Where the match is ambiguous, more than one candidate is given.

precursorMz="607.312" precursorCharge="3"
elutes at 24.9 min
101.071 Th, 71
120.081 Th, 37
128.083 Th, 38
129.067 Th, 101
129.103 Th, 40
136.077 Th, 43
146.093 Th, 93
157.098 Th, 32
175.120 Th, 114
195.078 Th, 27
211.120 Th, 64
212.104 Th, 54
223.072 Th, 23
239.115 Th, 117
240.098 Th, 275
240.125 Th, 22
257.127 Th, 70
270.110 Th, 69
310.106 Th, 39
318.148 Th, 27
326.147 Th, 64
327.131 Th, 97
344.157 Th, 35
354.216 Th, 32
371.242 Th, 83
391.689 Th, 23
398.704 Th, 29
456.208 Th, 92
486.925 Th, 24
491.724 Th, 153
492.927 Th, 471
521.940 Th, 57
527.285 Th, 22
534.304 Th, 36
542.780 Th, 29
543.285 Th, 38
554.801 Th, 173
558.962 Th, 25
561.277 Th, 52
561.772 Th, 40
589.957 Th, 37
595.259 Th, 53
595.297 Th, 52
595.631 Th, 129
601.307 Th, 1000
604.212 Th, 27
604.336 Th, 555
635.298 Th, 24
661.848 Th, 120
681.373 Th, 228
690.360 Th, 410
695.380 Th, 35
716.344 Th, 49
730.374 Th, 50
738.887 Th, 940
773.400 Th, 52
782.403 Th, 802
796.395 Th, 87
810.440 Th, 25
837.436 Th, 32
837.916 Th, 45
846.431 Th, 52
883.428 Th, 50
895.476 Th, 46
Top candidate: QQSPGDVGRVDFYPVR
ID confidence: secure
Also possible: none found
Mods: none
Formula: C80H122N24O25
Monoisotopic mass: 1818.9013 Da
Backbone bonds with an ion: 13 of 15
Neutral mass: 1818.914 Da
Termini: one end was not made by the enzyme
Ion assignments:
mz,ion
175.12,y1
371.24,y3
534.30,y4
681.37,y5
796.40,y6
398.70,y6 2+
895.48,y7
554.80,y9 2+
604.34,y10 2+
661.85,y11 2+
690.36,y12 2+
738.89,y13 2+
492.93,y13 3+
782.40,y14 2+
521.94,y14 3+
846.43,y15 2+
257.13,b2
344.16,b3
354.22,y3-NH3
730.37,y13-NH3 2+
773.40,y14-H2O 2+
837.92,y15-NH3 2+
239.12,b2-H2O
240.10,b2-NH3
326.15,b3-H2O
327.13,b3-NH3
561.28,b11-H2O 2+
635.30,b12-NH3 2+
716.34,b13-H2O 2+
101.07,a1
601.31,prec-H2O 3+
129.10,int. VG-CO
157.10,int. VG
270.11,int. PGD
120.08,imm. F
136.08,imm. Y

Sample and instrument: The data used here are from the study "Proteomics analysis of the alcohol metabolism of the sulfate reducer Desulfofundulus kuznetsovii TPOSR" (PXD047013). The specimen is from Desulfofundulus sp. TPOSR. Sample details: strain: TPOSR (DSM 110707); genome: GCF_011393055.1; material: cells; time: mid-exponential phase. The enzyme used for digestion was trypsin. Measured on Orbitrap Exploris 480 (HCD).